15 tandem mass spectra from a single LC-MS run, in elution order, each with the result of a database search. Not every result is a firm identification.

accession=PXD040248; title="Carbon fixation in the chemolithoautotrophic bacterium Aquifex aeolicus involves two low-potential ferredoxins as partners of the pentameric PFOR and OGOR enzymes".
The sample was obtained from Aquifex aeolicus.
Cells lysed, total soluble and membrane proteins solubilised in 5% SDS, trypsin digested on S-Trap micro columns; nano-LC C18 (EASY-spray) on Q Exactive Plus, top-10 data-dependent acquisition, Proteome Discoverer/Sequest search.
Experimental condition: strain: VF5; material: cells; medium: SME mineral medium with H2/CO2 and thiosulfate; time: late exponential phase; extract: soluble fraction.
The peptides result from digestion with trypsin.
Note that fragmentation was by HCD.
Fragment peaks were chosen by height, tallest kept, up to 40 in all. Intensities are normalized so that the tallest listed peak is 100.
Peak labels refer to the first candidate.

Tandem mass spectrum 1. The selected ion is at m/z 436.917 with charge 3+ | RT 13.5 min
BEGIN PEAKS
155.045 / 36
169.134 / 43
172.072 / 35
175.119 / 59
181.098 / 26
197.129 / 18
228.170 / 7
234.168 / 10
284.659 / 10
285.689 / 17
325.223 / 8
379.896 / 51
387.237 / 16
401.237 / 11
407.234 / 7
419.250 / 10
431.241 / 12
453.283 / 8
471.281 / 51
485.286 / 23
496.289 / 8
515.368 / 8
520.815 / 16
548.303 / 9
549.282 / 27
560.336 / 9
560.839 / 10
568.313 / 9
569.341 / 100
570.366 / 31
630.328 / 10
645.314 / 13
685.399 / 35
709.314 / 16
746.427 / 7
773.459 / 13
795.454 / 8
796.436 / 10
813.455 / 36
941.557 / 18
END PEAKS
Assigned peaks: 570.37 [y5], 285.69 [y5^2], 685.40 [y6], 813.46 [y7], 407.23 [y7^2], 941.56 [y8], 471.28 [y8^2], 520.82 [y9^2], 569.34 [y10^2], 379.90 [y10^3], 172.07 [b2], 496.29 [b5], 796.44 [y7-NH3], 155.05 [b2-NH3], 431.24 [parent-NH3^3], 169.13 [int. PV-CO], 197.13 [int. PV], 228.17 [int. VK], 325.22 [int. PVK], 453.28 [int. PVKQ], 568.31 [int. PVKQN[+0.9840]]
Assignment: GNPVKQN[+0.9840]GRPLK - very strong
Backbone bonds with an ion: 6 of 11 | Precursor neutral mass: 1307.729 Da

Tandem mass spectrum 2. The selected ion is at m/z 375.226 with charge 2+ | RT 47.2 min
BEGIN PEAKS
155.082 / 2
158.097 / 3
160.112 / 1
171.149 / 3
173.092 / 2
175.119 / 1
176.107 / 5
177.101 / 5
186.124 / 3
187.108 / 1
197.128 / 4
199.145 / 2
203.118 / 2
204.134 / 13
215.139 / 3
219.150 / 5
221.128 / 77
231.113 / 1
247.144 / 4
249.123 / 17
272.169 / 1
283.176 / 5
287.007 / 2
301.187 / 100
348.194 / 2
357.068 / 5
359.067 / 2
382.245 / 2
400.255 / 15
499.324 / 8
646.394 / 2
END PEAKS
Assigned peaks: 204.13 [y2], 301.19 [y3], 400.26 [y4], 499.32 [y5], 646.39 [y6], 249.12 [b2], 348.19 [b3], 186.12 [y2-H2O], 187.11 [y2-NH3], 283.18 [y3-H2O], 382.25 [y4-H2O], 231.11 [b2-H2O], 221.13 [a2], 155.08 [int. PG], 171.15 [int. VV-CO], 197.13 [int. VP], 199.15 [int. VV], 219.15 [int. FV-CO], 247.14 [int. FV]
Assignment: TFVVPGK isolated at M+2 - very strong
Backbone bonds with an ion: 5 of 6 | Precursor neutral mass: 748.437 Da (M+2 peak)

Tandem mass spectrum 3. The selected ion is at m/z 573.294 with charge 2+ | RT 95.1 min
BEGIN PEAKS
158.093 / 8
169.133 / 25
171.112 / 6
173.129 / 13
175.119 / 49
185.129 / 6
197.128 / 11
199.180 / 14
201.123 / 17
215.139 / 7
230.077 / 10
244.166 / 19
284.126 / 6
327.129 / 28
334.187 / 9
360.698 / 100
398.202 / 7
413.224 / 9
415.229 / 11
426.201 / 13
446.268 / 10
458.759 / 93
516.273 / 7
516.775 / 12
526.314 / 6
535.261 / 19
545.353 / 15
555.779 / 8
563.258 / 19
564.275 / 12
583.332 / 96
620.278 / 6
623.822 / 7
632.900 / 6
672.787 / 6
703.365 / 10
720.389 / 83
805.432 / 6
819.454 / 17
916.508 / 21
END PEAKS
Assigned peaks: 175.12 [y1], 413.22 [y3], 526.31 [y4], 583.33 [y5], 720.39 [y6], 360.70 [y6^2], 819.45 [y7], 916.51 [y8], 458.76 [y8^2], 516.27 [y9^2], 230.08 [b3], 327.13 [b4], 426.20 [b5], 563.26 [b6], 620.28 [b7], 158.09 [y1-NH3], 703.37 [y6-NH3], 398.20 [a5], 535.26 [a6], 169.13 [int. PV-CO], 171.11 [int. GL], 197.13 [int. PV], 215.14 [int. LT], 334.19 [int. PVH]
Assignment: GGDPVHGLTHR - very strong
Backbone bonds with an ion: 8 of 10 | Precursor neutral mass: 1144.573 Da | Peptide ends: one end was not made by the enzyme

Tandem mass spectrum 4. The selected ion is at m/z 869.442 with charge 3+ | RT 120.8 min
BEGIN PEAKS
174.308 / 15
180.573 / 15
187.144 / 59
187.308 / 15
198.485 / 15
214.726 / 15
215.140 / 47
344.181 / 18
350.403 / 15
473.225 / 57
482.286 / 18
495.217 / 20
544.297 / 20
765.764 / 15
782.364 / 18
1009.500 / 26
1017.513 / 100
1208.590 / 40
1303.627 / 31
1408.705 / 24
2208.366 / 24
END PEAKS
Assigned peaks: 482.29 [y4], 1208.59 [y11], 1408.71 [y13], 1017.51 [y19^2], 215.14 [b2], 344.18 [b3], 473.23 [b4], 187.14 [a2]
Assignment: TLEEVPENTAITVGNFDGVHLGHR isolated at M+1 - strong
Backbone bonds with an ion: 7 of 23 | Precursor neutral mass: 2605.304 Da (M+1 peak)

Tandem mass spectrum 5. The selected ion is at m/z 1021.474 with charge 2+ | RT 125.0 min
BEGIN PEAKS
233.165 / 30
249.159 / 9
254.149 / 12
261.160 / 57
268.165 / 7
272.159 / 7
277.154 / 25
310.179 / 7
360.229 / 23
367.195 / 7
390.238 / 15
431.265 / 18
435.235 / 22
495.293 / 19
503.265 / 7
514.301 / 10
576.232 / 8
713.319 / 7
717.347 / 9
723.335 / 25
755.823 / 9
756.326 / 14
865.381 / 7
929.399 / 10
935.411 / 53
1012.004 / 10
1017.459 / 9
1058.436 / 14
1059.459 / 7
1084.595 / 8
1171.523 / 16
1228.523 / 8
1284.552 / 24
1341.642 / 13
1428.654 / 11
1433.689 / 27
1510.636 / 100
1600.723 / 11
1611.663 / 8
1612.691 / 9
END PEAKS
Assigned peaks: 310.18 [y2], 723.34 [y5], 935.41 [y7], 1284.55 [y10], 1510.64 [y12], 755.82 [y12^2], 261.16 [b2], 360.23 [b3], 431.27 [b4], 514.30 [b5-H2O], 233.17 [a2], 254.15 [int. VAT-H2O], 272.16 [int. VAT], 576.23 [int. PEGYE], 756.33 [y12^2 13C]
Assignment: LFVATPEGYEPN[+0.9840]SYYYK - very strong
Backbone bonds with an ion: 8 of 16 | Precursor neutral mass: 2040.933 Da

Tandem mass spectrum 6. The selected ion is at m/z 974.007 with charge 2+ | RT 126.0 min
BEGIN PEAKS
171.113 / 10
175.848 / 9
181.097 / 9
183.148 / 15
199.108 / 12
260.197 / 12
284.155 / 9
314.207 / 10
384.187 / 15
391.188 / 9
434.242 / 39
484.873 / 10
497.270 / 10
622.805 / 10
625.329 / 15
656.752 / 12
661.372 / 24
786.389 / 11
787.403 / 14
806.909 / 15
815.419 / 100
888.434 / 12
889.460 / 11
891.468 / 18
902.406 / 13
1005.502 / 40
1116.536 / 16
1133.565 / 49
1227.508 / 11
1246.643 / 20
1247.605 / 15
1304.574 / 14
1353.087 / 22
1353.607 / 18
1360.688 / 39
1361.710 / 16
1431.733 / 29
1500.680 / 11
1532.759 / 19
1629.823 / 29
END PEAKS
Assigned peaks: 260.20 [y2], 434.24 [y3], 661.37 [y5], 891.47 [y7], 1005.50 [y8], 1133.57 [y9], 1246.64 [y10], 1360.69 [y11], 1431.73 [y12], 1532.76 [y13], 1629.82 [y14], 815.42 [y14^2], 171.11 [b2], 1116.54 [y9-NH3], 806.91 [y14-NH3^2], 181.10 [int. PT-H2O], 199.11 [int. PT], 384.19 [int. PTAN], 497.27 [int. PTANL], 625.33 [int. PTANLQ]
Assignment: IGFPTANLQNTENLC[+71.0371]LK - strong
Backbone bonds with an ion: 12 of 16 | Precursor neutral mass: 1945.999 Da

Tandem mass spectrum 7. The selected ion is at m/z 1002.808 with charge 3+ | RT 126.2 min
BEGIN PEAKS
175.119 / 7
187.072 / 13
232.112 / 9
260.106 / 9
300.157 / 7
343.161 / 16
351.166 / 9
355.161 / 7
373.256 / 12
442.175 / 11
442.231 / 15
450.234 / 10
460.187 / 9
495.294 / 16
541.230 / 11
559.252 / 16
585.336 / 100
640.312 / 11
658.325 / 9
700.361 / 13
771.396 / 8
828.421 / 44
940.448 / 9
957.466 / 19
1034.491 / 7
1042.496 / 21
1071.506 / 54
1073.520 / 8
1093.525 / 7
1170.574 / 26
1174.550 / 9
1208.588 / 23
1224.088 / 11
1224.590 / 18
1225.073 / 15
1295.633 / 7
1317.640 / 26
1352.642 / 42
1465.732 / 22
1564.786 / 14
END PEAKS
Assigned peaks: 175.12 [y1], 373.26 [y3], 585.34 [y5], 700.36 [y6], 771.40 [y7], 828.42 [y8], 957.47 [y9], 1071.51 [y10], 1170.57 [y11], 1317.64 [y12], 1042.50 [y19^2], 1174.55 [y21^2], 1224.09 [y22^2], 940.45 [y25^3], 187.07 [b2], 300.16 [b3], 460.19 [b4], 559.25 [b5], 658.33 [b6], 442.18 [b4-H2O], 640.31 [b6-H2O], 232.11 [int. C[+57.0215]V-CO], 260.11 [int. C[+57.0215]V], 343.16 [int. VNE], 1224.59 [y22^2 13C]
Assignment: EGIC[+57.0215]VVYTPHTTAC[+57.0215]VFVNEGADPDVVR isolated at M+1 - very strong
Backbone bonds with an ion: 16 of 26 | Precursor neutral mass: 3005.402 Da (M+1 peak)

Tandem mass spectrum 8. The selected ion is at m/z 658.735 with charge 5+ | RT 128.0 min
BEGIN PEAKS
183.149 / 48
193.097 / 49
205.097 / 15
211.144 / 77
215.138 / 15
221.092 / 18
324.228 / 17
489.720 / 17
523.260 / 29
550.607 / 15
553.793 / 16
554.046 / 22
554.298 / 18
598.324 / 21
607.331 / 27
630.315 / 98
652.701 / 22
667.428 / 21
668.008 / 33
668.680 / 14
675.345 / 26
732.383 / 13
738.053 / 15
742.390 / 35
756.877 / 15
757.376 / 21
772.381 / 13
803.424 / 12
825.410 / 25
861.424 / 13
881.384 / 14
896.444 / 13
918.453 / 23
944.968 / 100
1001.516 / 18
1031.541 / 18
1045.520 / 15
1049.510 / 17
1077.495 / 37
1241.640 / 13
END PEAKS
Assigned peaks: 675.35 [y12^2], 756.88 [y13^2], 825.41 [y14^2], 550.61 [y14^3], 896.44 [y16^2], 944.97 [y17^2], 630.32 [y17^3], 1001.52 [y18^2], 668.01 [y18^3], 738.05 [y20^3], 803.42 [y22^3], 221.09 [b2], 881.38 [b7], 489.72 [b8^2], 1077.50 [b9], 193.10 [a2], 1049.51 [a9], 183.15 [int. PI-CO], 211.14 [int. PI], 324.23 [int. PII], 742.39 [int. PYREPV], 757.38 [y13^2 13C]
Assignment: GYDPYREPVPIIPAAHYYIGGIEVDDRGR isolated at M+1 - strong
Backbone bonds with an ion: 10 of 28 | Precursor neutral mass: 3288.639 Da (M+1 peak)

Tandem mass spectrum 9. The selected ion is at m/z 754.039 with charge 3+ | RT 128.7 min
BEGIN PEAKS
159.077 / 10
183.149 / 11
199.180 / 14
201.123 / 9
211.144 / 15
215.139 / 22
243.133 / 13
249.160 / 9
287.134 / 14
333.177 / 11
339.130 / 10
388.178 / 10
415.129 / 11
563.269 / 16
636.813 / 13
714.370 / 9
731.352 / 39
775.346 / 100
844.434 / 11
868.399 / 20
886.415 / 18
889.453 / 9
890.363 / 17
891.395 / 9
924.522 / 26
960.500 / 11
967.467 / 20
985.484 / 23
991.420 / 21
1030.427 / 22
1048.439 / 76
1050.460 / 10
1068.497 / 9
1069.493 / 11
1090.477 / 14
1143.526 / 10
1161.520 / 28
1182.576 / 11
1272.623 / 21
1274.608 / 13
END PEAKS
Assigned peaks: 333.18 [y3], 563.27 [y5], 775.35 [y7], 388.18 [y7^2], 890.36 [y8], 991.42 [y9], 1048.44 [y10], 1161.52 [y11], 1274.61 [y12], 243.13 [b2], 886.42 [b8], 985.48 [b9], 1030.43 [y10-H2O], 1143.53 [y11-H2O], 868.40 [b8-H2O], 967.47 [b9-H2O], 215.14 [a2], 159.08 [int. GT], 201.12 [int. TV]
Assignment: ELAQEVDTVLIGTDPDTEGEK isolated at M+1 - strong
Backbone bonds with an ion: 10 of 20 | Precursor neutral mass: 2259.095 Da (M+1 peak)

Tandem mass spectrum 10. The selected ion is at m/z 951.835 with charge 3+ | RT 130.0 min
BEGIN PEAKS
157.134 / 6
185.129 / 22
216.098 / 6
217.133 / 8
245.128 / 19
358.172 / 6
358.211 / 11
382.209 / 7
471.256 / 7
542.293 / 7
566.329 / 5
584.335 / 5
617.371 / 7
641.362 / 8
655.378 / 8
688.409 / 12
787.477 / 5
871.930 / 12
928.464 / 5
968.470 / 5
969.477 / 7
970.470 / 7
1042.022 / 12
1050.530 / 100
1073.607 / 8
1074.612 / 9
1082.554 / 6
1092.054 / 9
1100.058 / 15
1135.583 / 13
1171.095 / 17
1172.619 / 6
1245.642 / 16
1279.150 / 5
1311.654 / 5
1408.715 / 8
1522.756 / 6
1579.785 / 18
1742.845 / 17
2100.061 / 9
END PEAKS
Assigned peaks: 617.37 [y5], 688.41 [y6], 787.48 [y7], 1073.61 [y10], 1245.64 [y12], 1408.72 [y13], 1522.76 [y14], 1579.79 [y15], 1742.85 [y16], 871.93 [y16^2], 928.46 [y17^2], 2100.06 [y19], 1050.53 [y19^2], 1100.06 [y20^2], 1135.58 [y21^2], 1171.10 [y22^2], 185.13 [b2], 584.34 [b6], 655.38 [b7], 1042.02 [y19-NH3^2], 566.33 [b6-H2O], 157.13 [a2], 216.10 [int. SQ], 217.13 [int. PF-CO], 245.13 [int. PF], 358.17 [int. SQAA], 358.21 [int. PFI], 1074.61 [y10 13C]
Assignment: LALSQAAVPFIYGNYGDTNAVASGLK[+57.0215]R - moderate
Precursor neutral mass: 2852.483 Da

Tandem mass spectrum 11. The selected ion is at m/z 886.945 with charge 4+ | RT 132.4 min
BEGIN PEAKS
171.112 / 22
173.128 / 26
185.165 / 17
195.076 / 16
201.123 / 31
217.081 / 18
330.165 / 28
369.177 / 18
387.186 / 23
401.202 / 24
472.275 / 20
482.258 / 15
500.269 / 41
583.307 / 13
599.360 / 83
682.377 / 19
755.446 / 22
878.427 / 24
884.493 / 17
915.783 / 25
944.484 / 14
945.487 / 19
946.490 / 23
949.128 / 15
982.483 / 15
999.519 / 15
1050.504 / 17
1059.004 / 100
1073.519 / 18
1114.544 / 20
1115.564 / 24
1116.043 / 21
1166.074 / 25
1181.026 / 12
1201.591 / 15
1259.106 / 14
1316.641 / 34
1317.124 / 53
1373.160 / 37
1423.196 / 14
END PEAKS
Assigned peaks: 599.36 [y5], 755.45 [y7], 884.49 [y8], 999.52 [y9], 1114.54 [y10], 1059.00 [y19^2], 1201.59 [y22^2], 1259.11 [y23^2], 1373.16 [y25^2], 915.78 [y25^3], 982.48 [y27^3], 171.11 [b2], 387.19 [b4], 500.27 [b5], 1115.56 [b21^2], 1166.07 [b22^2], 1050.50 [y19-NH3^2], 369.18 [b4-H2O], 482.26 [b5-H2O], 682.38 [b7-H2O], 472.28 [a5], 173.13 [int. VT-CO], 201.12 [int. VT], 217.08 [int. SE], 330.17 [int. SEL], 401.20 [int. ASEL]
Assignment: VASELVTVIDDATLPYHNGSFTVDDEGVPAQRK isolated at M+1 - very strong
Backbone bonds with an ion: 15 of 32 | Precursor neutral mass: 3543.751 Da (M+1 peak)

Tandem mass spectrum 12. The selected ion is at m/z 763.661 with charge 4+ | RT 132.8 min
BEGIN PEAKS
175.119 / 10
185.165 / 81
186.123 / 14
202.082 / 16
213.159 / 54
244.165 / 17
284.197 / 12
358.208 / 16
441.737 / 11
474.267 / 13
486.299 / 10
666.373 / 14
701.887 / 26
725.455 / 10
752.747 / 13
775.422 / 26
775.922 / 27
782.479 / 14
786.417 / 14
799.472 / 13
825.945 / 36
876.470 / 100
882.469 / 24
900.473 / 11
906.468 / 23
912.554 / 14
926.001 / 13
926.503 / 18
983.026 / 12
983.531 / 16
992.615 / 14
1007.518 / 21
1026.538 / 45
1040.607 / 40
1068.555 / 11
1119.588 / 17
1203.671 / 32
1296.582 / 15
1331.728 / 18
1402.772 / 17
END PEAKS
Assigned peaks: 244.17 [y2], 358.21 [y3], 486.30 [y4], 799.47 [y7], 912.55 [y8], 1040.61 [y10], 1203.67 [y11], 1331.73 [y12], 666.37 [y12^2], 1402.77 [y13], 701.89 [y13^2], 775.42 [y14^2], 825.95 [y15^2], 876.47 [y16^2], 926.00 [y17^2], 983.03 [y18^2], 1026.54 [y19^2], 1119.59 [y21^2], 213.16 [b2], 284.20 [b3], 900.47 [b9], 882.47 [b9-H2O], 185.17 [a2], 202.08 [int. NS], 775.92 [y14^2 13C], 926.50 [y17^2 13C], 983.53 [y18^2 13C]
Assignment: VIASLNSQSVSNVTTFAQYGALEALKNPK isolated at M+1 - very strong
Backbone bonds with an ion: 19 of 28 | Precursor neutral mass: 3050.615 Da (M+1 peak)

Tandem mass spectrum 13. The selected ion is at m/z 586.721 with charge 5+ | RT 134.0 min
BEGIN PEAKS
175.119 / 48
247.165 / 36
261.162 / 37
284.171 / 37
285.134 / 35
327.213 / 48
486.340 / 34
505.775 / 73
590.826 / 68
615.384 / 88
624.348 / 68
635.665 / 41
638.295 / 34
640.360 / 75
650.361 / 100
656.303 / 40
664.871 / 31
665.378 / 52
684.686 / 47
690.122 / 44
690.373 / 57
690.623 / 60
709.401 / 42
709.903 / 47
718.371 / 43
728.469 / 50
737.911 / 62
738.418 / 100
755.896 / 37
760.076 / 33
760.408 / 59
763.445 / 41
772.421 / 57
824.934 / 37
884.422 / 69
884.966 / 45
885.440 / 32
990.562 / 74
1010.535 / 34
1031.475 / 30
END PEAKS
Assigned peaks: 284.17 [y2], 1010.54 [y8], 505.78 [y8^2], 590.83 [y10^2], 640.36 [y11^2], 635.67 [y17^3], 684.69 [y18^3], 760.08 [y20^3], 327.21 [b3], 261.16 [b5^2], 650.36 [b6], 763.45 [b7], 624.35 [b11^2], 824.93 [b15^2], 760.41 [y20^3 13C]
Assignment: GIRPPELLFHSIAGC[+57.0215]VGIHLYEALHK isolated at M+2 - strong
Backbone bonds with an ion: 11 of 25 | Precursor neutral mass: 2928.569 Da (M+2 peak)

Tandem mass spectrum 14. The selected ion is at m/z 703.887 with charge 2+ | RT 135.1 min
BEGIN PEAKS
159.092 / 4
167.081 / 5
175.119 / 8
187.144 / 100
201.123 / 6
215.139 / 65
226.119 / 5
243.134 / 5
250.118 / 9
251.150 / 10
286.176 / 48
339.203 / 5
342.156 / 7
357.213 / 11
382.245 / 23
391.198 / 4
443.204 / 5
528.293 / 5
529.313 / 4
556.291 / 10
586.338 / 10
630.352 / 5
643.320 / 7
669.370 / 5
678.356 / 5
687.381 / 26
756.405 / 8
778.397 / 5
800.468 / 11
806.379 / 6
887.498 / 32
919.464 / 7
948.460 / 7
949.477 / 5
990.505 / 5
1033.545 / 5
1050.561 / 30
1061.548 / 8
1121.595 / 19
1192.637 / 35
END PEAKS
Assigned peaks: 382.25 [y3], 529.31 [y4], 586.34 [y5], 687.38 [y6], 800.47 [y7], 887.50 [y8], 1050.56 [y9], 1121.60 [y10], 1192.64 [y11], 215.14 [b2], 286.18 [b3], 357.21 [b4], 669.37 [y6-H2O], 339.20 [b4-H2O], 187.14 [a2], 201.12 [int. SI], 251.15 [int. HL], 342.16 [int. GFH], 443.20 [int. TGFH]
Assignment: TLAAYSITGFHLL - very strong
Backbone bonds with an ion: 9 of 12 | Precursor neutral mass: 1405.759 Da | Peptide ends: one end was not made by the enzyme

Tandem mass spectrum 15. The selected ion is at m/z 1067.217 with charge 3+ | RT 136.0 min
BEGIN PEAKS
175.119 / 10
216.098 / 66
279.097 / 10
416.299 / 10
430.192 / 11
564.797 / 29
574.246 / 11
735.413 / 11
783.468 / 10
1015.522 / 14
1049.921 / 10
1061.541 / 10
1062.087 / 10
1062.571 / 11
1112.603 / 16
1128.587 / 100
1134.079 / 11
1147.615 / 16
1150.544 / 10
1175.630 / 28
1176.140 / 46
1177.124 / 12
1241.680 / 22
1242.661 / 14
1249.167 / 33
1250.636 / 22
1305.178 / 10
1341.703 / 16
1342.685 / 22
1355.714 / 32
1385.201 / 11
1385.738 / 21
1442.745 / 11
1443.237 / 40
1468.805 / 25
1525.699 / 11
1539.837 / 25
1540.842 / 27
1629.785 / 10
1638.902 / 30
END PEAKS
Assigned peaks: 175.12 [y1], 416.30 [y3], 1128.59 [y9], 564.80 [y9^2], 1241.68 [y10], 1355.71 [y11], 1468.81 [y12], 1539.84 [y13], 1638.90 [y14], 1175.63 [y22^2], 1249.17 [y23^2], 1341.70 [y25^2], 1442.75 [y27^2], 216.10 [b2], 430.19 [b4], 574.25 [b6], 1176.14 [y22^2 13C], 1443.24 [y27^2 13C], 1540.84 [y13 13C]
Assignment: TNVDSGQFGAVQDAGIVALNLPEEEVEKIR isolated at M+1 - very strong
Backbone bonds with an ion: 15 of 29 | Precursor neutral mass: 3198.629 Da (M+1 peak)